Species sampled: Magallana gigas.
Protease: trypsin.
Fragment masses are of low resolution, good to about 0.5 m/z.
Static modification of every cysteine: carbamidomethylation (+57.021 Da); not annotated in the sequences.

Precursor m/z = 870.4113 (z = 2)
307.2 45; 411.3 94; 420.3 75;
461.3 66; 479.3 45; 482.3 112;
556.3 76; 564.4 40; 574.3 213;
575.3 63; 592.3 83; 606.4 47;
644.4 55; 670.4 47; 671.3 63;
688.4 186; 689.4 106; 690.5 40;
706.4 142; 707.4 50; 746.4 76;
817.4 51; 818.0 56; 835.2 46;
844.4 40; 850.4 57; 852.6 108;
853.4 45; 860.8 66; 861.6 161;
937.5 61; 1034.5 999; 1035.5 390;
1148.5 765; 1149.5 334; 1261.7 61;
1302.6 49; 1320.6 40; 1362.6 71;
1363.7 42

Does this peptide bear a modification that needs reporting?
No reportable modification.

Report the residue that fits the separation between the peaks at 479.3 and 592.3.
Here the gap is 113.0, a match for leucine or isoleucine (L/I) with its residue mass of 113.1.

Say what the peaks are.
m/z 307.2: y2
m/z 420.3: y3
m/z 606.4: y5
m/z 850.4: y7
m/z 937.5: y8
m/z 1034.5: y9
m/z 1148.5: y10
m/z 1261.7: y11
m/z 1362.6: y12
m/z 746.4: y13^2
m/z 479.3: b4
m/z 592.3: b5
m/z 706.4: b6
m/z 1320.6: b12
m/z 461.3: b4-18
m/z 574.3: b5-18
m/z 688.4: b6-18
m/z 1302.6: b12-18
m/z 564.4: a5
m/z 861.6: precursor-18^2
m/z 575.3: b5-18 13C
m/z 707.4: b6 13C
m/z 1035.5: y9 13C
m/z 1149.5: y10 13C
m/z 1363.7: y12 13C

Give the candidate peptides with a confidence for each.
1) TFETINPSDESVICK: 0.99

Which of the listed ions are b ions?
b4, b5, b6 and b12.

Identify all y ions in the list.
y2, y3, y5, y7, y8, y9, y10, y11, y12 and y13.

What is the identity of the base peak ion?
m/z 1034.5 = y9; the last 9 residues (PSDESVICK), charge 1+.